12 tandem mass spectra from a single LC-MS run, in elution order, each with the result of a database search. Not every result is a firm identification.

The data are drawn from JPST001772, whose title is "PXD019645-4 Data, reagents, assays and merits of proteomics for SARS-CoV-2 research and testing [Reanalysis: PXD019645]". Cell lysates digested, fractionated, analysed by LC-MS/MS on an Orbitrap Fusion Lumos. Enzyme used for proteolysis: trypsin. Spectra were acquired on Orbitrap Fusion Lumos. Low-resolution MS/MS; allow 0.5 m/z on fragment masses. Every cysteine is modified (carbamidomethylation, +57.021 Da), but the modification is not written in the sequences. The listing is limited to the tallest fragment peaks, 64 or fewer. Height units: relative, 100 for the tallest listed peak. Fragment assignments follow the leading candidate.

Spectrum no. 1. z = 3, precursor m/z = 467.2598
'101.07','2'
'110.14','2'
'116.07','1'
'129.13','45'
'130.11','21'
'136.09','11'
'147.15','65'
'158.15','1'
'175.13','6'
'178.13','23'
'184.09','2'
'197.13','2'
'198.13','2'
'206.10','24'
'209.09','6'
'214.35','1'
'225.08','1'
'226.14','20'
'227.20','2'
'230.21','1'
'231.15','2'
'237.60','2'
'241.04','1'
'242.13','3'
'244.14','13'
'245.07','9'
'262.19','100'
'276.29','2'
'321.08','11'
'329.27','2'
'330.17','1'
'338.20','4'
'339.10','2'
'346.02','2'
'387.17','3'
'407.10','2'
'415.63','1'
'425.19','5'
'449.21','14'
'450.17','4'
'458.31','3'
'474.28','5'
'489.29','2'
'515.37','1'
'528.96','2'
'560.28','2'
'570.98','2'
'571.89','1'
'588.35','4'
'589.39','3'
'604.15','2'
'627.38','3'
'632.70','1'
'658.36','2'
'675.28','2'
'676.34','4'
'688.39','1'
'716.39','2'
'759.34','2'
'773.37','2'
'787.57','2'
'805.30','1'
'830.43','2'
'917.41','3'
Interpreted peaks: none
Interpretation: unassigned
Observed mass: 1398.758 Da

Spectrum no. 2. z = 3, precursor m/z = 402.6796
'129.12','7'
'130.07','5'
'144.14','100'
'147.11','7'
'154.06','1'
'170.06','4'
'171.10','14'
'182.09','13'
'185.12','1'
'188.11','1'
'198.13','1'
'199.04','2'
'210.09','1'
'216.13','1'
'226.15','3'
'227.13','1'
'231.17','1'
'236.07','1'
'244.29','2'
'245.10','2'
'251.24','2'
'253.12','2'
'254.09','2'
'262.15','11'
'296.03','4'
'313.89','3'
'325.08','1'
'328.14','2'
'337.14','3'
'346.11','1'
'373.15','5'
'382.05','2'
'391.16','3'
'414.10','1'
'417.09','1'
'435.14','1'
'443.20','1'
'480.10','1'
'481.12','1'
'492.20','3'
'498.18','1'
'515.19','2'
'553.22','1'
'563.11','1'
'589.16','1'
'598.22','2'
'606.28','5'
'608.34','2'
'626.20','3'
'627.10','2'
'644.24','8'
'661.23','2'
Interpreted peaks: none
Interpretation: not identified
Observed mass: 1205.017 Da

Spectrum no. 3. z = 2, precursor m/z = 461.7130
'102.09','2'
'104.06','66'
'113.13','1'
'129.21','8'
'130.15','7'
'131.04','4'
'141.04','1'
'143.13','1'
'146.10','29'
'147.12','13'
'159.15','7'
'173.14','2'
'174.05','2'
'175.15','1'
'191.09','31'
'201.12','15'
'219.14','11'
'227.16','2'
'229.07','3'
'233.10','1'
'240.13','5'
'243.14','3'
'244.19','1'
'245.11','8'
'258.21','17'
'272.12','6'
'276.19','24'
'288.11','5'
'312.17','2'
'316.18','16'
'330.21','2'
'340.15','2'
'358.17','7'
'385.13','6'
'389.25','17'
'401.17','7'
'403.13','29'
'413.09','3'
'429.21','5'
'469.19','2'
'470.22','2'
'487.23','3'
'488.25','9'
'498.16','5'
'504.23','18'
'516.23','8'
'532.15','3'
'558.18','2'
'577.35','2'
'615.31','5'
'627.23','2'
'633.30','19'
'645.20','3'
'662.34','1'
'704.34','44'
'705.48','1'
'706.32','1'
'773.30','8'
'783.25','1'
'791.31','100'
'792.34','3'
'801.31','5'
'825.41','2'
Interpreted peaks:
147.12 → y1
276.19 → y2
389.25 → y3
504.23 → y4
633.30 → y5
704.34 → y6
791.31 → y7
219.14 → b2
258.21 → y2-H2O
487.23 → y4-NH3
615.31 → y5-H2O
773.30 → y7-H2O
201.12 → b2-H2O
272.12 → b3-H2O
401.17 → b4-H2O
516.23 → b5-H2O
191.09 → a2
705.48 → y6 M+1
792.34 → y7 M+1
Interpretation: MSAEDIEK
Est. probability: 99%
Backbone bonds with an ion: 7 of 7; Observed mass: 921.411 Da

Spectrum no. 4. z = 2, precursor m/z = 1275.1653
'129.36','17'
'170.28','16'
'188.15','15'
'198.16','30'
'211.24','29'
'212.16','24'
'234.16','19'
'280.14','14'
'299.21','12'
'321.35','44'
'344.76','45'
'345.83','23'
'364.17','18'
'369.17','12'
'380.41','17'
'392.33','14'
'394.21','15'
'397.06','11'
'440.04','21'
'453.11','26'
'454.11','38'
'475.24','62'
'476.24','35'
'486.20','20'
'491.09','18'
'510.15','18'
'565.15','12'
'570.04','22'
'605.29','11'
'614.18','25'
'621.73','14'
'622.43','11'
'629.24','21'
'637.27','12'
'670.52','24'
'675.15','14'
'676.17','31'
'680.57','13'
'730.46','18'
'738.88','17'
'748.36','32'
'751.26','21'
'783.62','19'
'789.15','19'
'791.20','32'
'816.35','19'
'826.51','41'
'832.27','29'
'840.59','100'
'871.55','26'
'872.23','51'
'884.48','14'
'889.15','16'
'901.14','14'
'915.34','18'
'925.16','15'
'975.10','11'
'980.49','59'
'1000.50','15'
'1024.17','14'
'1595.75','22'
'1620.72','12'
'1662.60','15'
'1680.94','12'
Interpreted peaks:
234.16 → y2
475.24 → y4
1000.50 → y18²⁺
211.24 → b2
453.11 → b4
637.27 → b6
321.35 → b3-H2O
871.55 → y8 or b8
Interpretation: IPQNPSPHTHQQQNAPVTVIQSK
Est. probability: 90%
Backbone bonds with an ion: 6 of 22; Observed mass: 2548.316 Da

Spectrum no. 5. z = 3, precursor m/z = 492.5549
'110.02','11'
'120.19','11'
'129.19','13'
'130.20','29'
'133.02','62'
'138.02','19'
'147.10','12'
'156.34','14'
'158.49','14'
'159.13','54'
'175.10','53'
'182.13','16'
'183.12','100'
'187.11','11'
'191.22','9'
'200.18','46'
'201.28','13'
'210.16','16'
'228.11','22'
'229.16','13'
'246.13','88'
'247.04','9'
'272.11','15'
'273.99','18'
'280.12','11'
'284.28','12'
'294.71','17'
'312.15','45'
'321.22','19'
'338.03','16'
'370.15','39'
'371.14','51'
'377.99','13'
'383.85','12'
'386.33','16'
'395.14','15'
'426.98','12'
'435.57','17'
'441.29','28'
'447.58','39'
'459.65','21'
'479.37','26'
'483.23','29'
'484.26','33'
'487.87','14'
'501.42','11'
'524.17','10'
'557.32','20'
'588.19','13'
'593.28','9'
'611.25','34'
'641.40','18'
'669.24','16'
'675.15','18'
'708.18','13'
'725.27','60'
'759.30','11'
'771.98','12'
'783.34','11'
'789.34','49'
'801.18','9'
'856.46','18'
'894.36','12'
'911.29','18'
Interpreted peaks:
175.10 → y1
312.15 → y2
441.29 → y3
588.19 → y4
294.71 → y4²⁺
338.03 → y5²⁺
789.34 → y6
395.14 → y6²⁺
228.11 → b2
370.15 → b3-H2O
371.14 → b3-NH3
483.23 → b4-H2O
783.34 → b6-H2O
200.18 → a2
110.02 → immonium H
159.13 → immonium W
Interpretation: QVCLWNSM(+15.99)EHR
Est. probability: 99%
Backbone bonds with an ion: 7 of 10; Observed mass: 1474.643 Da

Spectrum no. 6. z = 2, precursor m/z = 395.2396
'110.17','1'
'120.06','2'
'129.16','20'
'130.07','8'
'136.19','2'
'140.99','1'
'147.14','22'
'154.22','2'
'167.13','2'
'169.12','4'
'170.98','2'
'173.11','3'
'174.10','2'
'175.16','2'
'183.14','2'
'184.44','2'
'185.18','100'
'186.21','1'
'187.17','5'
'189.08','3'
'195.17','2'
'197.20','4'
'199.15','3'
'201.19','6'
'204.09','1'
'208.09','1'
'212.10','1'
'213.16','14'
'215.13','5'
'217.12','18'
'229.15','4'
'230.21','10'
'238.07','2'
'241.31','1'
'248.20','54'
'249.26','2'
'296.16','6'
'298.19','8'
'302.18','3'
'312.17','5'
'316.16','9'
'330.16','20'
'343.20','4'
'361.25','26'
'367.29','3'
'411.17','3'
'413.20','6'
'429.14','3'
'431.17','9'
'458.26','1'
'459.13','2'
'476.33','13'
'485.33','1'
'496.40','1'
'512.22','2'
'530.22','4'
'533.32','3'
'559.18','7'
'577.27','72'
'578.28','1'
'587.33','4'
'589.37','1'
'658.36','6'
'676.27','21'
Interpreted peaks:
147.14 → y1
248.20 → y2
361.25 → y3
476.33 → y4
577.27 → y5
676.27 → y6
213.16 → b2
429.14 → b4
129.16 → y1-H2O
230.21 → y2-H2O
343.20 → y3-H2O
658.36 → y6-H2O
296.16 → b3-H2O
411.17 → b4-H2O
185.18 → a2
578.28 → y5 M+1
Interpretation: LVTDLTK
Est. probability: 95%
Backbone bonds with an ion: 6 of 6; Observed mass: 788.465 Da

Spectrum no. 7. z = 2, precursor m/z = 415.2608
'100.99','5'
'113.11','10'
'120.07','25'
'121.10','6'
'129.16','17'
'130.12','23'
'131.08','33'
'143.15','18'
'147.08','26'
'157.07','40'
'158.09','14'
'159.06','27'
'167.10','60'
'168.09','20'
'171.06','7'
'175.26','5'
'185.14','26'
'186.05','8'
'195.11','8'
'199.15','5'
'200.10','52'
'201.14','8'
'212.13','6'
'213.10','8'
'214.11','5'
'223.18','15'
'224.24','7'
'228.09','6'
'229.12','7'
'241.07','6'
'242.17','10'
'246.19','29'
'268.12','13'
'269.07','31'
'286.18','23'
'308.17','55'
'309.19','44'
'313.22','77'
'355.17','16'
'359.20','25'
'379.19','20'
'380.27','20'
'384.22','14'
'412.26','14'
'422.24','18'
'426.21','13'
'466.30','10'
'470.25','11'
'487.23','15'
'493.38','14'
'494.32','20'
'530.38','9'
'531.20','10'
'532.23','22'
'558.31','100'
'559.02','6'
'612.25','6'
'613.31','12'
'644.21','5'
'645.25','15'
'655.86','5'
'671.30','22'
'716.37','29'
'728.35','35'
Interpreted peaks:
147.08 → y1
246.19 → y2
359.20 → y3
487.23 → y4
558.31 → y5
671.30 → y6
728.35 → y7
159.06 → b2
228.09 → y2-H2O
229.12 → y2-NH3
470.25 → y4-NH3
131.08 → a2
Interpretation: TGIAQLVK
Est. probability: 99%
Backbone bonds with an ion: 7 of 7; Observed mass: 828.507 Da

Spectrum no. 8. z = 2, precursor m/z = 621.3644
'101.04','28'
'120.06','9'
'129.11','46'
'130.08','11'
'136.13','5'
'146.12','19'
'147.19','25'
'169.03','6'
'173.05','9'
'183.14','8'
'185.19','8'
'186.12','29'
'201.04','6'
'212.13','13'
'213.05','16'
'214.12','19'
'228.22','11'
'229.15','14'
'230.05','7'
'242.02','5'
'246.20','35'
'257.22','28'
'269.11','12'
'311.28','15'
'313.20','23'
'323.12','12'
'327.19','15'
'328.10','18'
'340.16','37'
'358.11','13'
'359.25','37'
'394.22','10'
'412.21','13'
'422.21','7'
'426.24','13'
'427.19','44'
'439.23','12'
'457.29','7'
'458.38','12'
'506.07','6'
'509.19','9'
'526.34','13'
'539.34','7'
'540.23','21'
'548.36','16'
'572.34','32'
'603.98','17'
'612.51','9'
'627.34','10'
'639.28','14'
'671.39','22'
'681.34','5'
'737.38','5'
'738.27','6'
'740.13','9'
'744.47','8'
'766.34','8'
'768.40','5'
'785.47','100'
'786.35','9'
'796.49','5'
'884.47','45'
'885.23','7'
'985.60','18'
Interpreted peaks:
147.19 → y1
246.20 → y2
359.25 → y3
458.38 → y4
572.34 → y5
671.39 → y6
785.47 → y7
884.47 → y8
985.60 → y9
257.22 → b3
358.11 → b4
457.29 → b5
228.22 → y2-H2O
768.40 → y7-NH3
340.16 → b4-H2O
439.23 → b5-H2O
766.34 → b8-H2O
101.04 → a2
129.11 → b2 or y1-H2O
229.15 → a3 or y2-NH3
612.51 → prec-H2O²⁺
786.35 → y7 M+1
Interpretation: AGQTVNVNVIVK
Est. probability: 99%
Backbone bonds with an ion: 9 of 11; Observed mass: 1240.714 Da

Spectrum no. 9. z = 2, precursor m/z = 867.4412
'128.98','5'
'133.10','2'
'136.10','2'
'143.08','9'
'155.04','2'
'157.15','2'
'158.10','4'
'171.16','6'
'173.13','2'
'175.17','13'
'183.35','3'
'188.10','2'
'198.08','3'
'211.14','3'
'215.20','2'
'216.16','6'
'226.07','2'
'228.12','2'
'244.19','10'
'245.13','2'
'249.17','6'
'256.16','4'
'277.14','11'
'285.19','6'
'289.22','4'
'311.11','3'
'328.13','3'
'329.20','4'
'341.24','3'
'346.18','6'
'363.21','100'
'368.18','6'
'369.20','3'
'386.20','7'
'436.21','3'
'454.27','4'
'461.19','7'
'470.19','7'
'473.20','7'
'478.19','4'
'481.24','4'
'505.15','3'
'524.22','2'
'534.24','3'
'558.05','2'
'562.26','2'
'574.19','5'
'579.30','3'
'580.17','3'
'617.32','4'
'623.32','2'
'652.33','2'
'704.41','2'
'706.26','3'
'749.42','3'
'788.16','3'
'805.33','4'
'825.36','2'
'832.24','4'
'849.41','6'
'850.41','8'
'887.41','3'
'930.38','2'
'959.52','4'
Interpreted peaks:
175.17 → y1
505.15 → y5
562.26 → y6
704.41 → y8
244.19 → b2
157.15 → y1-H2O
158.10 → y1-NH3
346.18 → y3-NH3
216.16 → a2
363.21 → y3 or a3
Interpretation: WGFRGAARQAAGAAMGR
Est. probability: 55%
Observed mass: 1732.868 Da

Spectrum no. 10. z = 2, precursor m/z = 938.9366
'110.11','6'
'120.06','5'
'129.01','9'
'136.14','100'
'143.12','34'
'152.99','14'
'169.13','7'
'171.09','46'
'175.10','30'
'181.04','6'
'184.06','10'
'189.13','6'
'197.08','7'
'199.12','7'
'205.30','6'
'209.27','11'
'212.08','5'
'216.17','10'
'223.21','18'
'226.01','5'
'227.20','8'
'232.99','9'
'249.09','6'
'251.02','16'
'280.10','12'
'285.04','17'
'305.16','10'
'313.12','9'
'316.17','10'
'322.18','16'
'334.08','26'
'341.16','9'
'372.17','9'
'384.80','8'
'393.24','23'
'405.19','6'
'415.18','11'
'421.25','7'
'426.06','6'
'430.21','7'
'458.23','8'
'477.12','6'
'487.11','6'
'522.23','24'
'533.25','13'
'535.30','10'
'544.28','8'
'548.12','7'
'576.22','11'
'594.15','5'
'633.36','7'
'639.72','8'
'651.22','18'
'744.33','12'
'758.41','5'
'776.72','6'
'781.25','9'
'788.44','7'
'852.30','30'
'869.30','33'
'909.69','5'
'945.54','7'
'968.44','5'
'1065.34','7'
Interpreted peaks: none
Interpretation: not identified
Observed mass: 1875.859 Da

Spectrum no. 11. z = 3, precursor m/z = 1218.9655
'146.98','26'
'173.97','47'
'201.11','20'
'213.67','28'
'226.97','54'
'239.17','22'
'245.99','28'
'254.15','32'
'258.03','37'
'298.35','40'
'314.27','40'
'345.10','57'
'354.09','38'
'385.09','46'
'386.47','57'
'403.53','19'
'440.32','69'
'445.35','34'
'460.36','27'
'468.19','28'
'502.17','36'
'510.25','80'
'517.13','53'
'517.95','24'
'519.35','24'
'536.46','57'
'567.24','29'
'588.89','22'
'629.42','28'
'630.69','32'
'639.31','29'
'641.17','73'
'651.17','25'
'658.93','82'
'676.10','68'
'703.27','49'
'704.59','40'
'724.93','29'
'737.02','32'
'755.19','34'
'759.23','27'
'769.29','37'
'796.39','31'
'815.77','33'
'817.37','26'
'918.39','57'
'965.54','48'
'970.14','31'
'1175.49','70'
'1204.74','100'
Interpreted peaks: none
Interpretation: unknown
Observed mass: 3653.875 Da

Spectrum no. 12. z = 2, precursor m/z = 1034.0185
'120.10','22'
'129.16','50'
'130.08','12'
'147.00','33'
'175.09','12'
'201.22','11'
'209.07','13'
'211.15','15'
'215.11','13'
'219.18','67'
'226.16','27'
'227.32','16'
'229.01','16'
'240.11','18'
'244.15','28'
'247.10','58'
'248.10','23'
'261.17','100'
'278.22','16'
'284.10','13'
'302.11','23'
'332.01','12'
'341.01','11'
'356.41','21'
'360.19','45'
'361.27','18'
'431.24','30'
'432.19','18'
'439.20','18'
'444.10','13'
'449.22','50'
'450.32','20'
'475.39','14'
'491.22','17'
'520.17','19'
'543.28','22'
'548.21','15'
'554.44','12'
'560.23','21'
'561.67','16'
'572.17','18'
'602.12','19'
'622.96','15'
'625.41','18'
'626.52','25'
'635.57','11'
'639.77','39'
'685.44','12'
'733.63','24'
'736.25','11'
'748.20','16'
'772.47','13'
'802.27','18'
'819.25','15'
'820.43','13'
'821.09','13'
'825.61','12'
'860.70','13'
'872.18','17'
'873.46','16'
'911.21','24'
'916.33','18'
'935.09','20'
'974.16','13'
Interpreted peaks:
147.00 → y1
261.17 → y2
360.19 → y3
431.24 → y4
560.23 → y5
772.47 → y7
873.46 → y8
247.10 → b2
449.22 → b4
548.21 → b5
129.16 → y1-H2O
543.28 → y5-NH3
229.01 → b2-H2O
916.33 → b8-H2O
219.18 → a2
520.17 → a5
450.32 → b4 M+1
Interpretation: FVSDVEKEMETLVEAVNK
Est. probability: 95%
Backbone bonds with an ion: 10 of 17; Observed mass: 2066.022 Da